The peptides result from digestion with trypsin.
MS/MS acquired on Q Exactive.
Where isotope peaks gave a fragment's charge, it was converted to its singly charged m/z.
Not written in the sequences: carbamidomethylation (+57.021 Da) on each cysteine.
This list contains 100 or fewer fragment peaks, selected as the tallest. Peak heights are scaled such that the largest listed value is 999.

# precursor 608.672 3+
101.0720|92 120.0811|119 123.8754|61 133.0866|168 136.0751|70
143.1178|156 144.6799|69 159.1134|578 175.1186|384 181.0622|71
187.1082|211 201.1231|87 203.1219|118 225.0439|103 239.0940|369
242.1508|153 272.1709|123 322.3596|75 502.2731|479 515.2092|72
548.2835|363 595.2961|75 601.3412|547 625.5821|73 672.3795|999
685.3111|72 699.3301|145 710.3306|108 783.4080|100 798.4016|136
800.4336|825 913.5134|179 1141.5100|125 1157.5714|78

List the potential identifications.
VDGQDVLAILQAVQQAR
Chance of being right: 0.99

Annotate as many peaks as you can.
ion	m/z
y1	175.1186
y4	502.2731
y5	601.3412
y6	672.3795
y7	800.4336
y8	913.5134
b5	515.2092
b8	798.4016
y7-NH3	783.4080
b7-NH3	710.3306
a2	187.1082
int. LQ	242.1508
Imm-Q	101.0720

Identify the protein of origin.
2-oxoisovalerate dehydrogenase subunit alpha (Tb10.70.7550, Q38CH4), residues 275 to 291.

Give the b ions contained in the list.
b5 and b8.

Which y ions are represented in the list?
y1, y4, y5, y6, y7 and y8.